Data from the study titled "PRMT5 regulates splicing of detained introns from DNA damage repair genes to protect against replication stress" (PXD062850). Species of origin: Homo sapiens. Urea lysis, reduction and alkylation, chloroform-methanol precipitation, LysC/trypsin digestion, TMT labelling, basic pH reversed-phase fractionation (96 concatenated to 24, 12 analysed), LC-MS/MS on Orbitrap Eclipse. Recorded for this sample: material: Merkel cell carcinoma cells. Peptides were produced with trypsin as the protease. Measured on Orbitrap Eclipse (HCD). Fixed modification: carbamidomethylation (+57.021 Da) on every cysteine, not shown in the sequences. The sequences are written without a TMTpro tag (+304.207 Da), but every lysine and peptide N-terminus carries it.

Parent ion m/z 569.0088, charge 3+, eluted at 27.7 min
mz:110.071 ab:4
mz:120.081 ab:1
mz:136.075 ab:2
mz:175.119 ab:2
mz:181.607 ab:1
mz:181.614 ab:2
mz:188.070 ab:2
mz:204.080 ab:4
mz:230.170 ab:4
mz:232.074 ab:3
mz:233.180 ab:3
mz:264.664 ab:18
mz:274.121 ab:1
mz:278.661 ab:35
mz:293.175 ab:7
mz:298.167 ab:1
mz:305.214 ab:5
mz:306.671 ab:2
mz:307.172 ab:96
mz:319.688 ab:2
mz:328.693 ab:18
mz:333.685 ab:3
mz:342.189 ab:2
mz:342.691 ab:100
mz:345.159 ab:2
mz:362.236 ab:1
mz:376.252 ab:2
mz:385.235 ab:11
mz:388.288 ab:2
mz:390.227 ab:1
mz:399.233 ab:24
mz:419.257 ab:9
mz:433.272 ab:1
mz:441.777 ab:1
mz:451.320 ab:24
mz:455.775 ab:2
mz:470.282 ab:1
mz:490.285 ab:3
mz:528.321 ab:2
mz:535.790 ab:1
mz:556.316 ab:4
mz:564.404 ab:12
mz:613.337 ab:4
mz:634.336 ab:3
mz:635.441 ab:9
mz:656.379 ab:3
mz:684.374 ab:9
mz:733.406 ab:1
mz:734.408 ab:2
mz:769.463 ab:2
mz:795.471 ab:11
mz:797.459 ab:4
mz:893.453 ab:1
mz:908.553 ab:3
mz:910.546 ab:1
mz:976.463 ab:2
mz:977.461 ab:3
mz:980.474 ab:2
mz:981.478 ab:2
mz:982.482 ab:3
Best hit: GGHGALICALK
Match confidence: 0.99
Next best: none found
PTMs: only the fixed ones | Molecular formula: C63[13C]14H131N17[15N]4O19S | Precursor mass error: +2.6 ppm | Explained intensity: 79% | From protein: S-formylglutathione hydrolase (ESD, P10768) | Organism: Homo sapiens | Cleavage: one end was not made by the enzyme
Peaks accounted for: 342.691 [b5^2], 307.172 [b4^2], 278.661 [b3^2], 451.320 [y1], 399.233 [b6^2], 564.404 [y2], 795.471 [y4], 635.441 [y3], 419.257 [b2], 684.374 [b5], 305.214 [whole tag], 110.071 [imm H], 613.337 [b4], 797.459 [b6], 556.316 [b3], 204.080 [internal CA-CO], 333.685 [b5-H2O^2], 656.379 [a5], 908.553 [y5], 232.074 [internal CA], 345.159 [internal ICA], 455.775 [b7^2], 528.321 [a3], 769.463 [a6], 298.167 [b4-H2O^2], 274.121 [internal IC], 362.236 [b1], 535.790 [b8^2], 910.546 [b7], 390.227 [b6-H2O^2]